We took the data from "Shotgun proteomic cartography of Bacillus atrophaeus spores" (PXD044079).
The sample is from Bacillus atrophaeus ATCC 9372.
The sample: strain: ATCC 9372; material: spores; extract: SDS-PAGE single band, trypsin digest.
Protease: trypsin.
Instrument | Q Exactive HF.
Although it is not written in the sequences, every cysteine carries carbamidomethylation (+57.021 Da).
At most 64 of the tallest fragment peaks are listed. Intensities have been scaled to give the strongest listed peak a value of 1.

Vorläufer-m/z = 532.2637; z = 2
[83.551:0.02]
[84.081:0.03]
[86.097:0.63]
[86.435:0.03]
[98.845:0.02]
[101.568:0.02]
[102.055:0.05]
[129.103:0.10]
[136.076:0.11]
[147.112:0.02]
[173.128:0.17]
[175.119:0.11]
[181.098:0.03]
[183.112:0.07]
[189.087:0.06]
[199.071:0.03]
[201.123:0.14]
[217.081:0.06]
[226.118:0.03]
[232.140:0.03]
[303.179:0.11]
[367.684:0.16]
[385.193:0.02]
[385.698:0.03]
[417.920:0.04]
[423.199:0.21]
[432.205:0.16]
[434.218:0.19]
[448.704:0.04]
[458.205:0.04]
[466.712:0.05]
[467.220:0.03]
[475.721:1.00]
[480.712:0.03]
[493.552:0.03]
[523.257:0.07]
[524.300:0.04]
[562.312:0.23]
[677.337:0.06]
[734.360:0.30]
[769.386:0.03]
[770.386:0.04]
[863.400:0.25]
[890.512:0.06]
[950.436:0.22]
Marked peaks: 175.119 y1, 232.140 y2, 303.179 y3, 434.218 y4, 562.312 y5, 677.337 y6, 734.360 y7, 367.684 y7 2+, 863.400 y8, 432.205 y8 2+, 950.436 y9, 475.721 y9 2+, 201.123 b2, 423.199 y8-H2O 2+, 466.712 y9-H2O 2+, 183.112 b2-H2O, 173.128 a2, 523.257 prec-H2O 2+, 189.087 internal SE-CO, 199.071 internal SE-H2O, 217.081 internal SE, 84.081 imm. K-NH3, 86.097 imm. L/I, 102.055 imm. E
Interpretation: ISEGDKMAGR
P(correct): 99%
Mods: none; Molecular formula: C42H74N14O16S; Error: +0.1 ppm; Intensity explained: 84%; Bonds covered: 9 of 9; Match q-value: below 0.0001; Source protein: DNA-directed RNA polymerase subunit beta (rpoB, A0ABM5M3Q1); Position in protein: 919-928; Precursor neutral mass: 1062.513 Da; Order not fixed by the main ion series: none